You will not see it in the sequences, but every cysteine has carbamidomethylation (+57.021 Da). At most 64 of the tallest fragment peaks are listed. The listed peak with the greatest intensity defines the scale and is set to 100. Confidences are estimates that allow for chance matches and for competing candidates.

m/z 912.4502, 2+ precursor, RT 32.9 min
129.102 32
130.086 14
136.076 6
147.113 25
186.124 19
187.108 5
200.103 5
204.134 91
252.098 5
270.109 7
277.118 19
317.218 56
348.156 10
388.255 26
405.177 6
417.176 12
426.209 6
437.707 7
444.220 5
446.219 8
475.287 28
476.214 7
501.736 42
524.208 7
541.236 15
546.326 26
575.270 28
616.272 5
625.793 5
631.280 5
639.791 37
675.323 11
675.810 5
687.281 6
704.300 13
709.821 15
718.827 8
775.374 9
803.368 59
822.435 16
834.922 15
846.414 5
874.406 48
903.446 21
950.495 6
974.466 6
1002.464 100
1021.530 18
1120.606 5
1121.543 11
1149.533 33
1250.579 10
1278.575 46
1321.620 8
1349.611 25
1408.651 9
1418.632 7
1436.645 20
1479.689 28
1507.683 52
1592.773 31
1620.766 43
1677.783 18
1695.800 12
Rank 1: (+26.02)-EGGRDYVAQFEASALGK - moderate, 75%
Fragment matches: 147.113: y1 +K, 204.134: y2 +G, 317.218: y3 +L, 388.255: y4 +A, 475.287: y5 +S, 546.326: y6 +A, 822.435: y8 +FE, 950.495: y9 +Q, 1021.530: y10 +A, 1120.606: y11 +V, 834.922: y16²⁺, 270.109: b3 +(+26.02)-EGG, 426.209: b4 +R, 541.236: b5 +D, 704.300: b6 +Y, 803.368: b7 +V, 874.406: b8 +A, 437.707: b8²⁺, 1002.464: b9 +Q, 501.736: b9²⁺, 1149.533: b10 +F, 575.270: b10²⁺, 1278.575: b11 +E, 639.791: b11²⁺, 1349.611: b12 +A, 1436.645: b13 +S, 718.827: b13²⁺, 1507.683: b14 +A, 1620.766: b15 +L, 1677.783: b16 +G, 129.102: y1-H2O, 130.086: y1-NH3, 186.124: y2-H2O, 187.108: y2-NH3, 252.098: b3-H2O, 524.208: b5-NH3, 631.280: b11-NH3²⁺, 1418.632: b13-H2O, 709.821: b13-H2O²⁺, 775.374: a7, 846.414: a8, 974.466: a9, 1121.543: a10, 1250.579: a11, 1321.620: a12, 1408.651: a13, 1479.689: a14, 1592.773: a15, 903.446: p-H2O²⁺, 200.103: int. AQ, 277.118: int. FE, 348.156: int. FEA, 405.177: int. QFE, 476.214: int. AQFE, 136.076: imm Y

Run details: The sample was sourced from Ursus arctos arctos. EDTA plasma denatured with deoxycholate, reduced, alkylated, 50K MWCO filtration, permeate trypsin digested, StageTip desalted; nanoLC (C18, 60 min gradient) Q Exactive HF, data-dependent top-20 HCD, positive mode. The proteins had been digested by trypsin. Recorded with HCD fragmentation (instrument: Q Exactive HF).